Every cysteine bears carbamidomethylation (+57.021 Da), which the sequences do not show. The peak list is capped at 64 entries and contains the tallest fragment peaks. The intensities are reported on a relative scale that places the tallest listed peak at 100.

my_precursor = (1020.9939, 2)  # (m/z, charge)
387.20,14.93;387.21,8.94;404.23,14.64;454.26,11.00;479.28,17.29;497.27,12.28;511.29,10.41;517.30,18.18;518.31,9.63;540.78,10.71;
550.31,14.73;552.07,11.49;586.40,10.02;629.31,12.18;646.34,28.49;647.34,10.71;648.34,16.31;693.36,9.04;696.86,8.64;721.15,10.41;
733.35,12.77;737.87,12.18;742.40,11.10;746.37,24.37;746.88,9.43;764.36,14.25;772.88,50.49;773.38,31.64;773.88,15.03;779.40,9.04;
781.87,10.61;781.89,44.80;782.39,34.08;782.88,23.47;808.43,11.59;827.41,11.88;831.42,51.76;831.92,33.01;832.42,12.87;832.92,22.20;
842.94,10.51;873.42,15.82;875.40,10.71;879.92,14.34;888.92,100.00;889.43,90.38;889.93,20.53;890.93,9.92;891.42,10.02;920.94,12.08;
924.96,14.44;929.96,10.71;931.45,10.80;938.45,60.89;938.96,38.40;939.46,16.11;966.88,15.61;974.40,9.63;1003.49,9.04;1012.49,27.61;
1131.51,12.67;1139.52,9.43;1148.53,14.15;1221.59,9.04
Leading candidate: NAAFLESSAKENQTAVDVF
Confidence in the match: near certain
Runners-up: none in contention
PTMs: none
Chemical formula: C89H137N23O32
Calculated mass: 2039.9800 Da
Precursor error: -3.3 ppm
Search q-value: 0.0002
Neutral mass: 2039.973 Da
Order not shown by the fragments: N1-F4, K10-E11, Q13-T14
Marked peaks: 387.20: b4-NH3+, 404.23: b4+, 479.28: y4+, 517.30: b5+, 550.31: y5+, 629.31: b6-NH3+, 646.34: b6+, 647.34: b6+ iso1, 733.35: b7+, 779.40: y7+, 781.89: b15++, 831.42: b16++, 873.42: b9-H2O+, 875.40: y8-H2O+, 888.92: b17++, 891.42: b9+, 938.45: b18++, 1131.51: b11-NH3+, 1148.53: b11+, 1221.59: y11+

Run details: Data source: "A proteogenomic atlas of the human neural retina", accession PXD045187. The sample was prepared from Homo sapiens. Conditions of this sample: material: neural retina; clinical group: healthy (no visual impairment). Digestion of the proteins employed chymotrypsin. The instrument in this experiment was timsTOF Pro 2. Expect fragment mass errors of up to 0.5 m/z.